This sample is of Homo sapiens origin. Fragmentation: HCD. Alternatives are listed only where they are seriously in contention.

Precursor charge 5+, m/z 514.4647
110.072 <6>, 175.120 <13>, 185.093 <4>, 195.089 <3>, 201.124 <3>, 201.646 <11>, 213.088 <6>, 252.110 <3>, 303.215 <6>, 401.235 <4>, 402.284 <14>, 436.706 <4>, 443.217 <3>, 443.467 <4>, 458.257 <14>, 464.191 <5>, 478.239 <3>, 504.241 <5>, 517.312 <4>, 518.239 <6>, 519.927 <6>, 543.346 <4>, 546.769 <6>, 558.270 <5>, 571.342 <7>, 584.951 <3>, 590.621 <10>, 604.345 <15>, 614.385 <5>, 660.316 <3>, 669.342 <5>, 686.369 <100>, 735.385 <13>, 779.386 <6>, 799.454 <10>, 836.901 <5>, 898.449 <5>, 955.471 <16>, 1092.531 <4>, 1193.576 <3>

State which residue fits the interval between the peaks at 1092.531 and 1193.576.
The gap is 101.045, which matches threonine (T), residue mass 101.048.

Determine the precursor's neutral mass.
By the relation M = (m/z − 1.00728) × 5, M is 2567.287 Da.

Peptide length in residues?
Length: 23 residues.

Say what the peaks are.
175.120 y1 | 303.215 y2 | 402.284 y3 | 201.646 y3^2+ | 517.312 y4 | 604.345 y5 | 735.385 y6 | 898.449 y7 | 955.471 y8 | 478.239 y8^2+ | 1092.531 y9 | 546.769 y9^2+ | 1193.576 y10 | 779.386 y14^2+ | 519.927 y14^3+ | 836.901 y15^2+ | 558.270 y15^3+ | 590.621 y16^3+ | 401.235 b3 | 458.257 b4 | 571.342 b5 | 686.369 b6 | 799.454 b7 | 669.342 b6-NH3 | 543.346 a5 | 185.093 internal PD-CO | 195.089 internal GH | 213.088 internal PD | 252.110 internal GGH | 464.191 internal PDGGH | 110.072 imm H

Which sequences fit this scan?
RIMGLDLPDGGHLTHGYMSDVKR
Confidence: 0.99

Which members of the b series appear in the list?
b3, b4, b5, b6 and b7.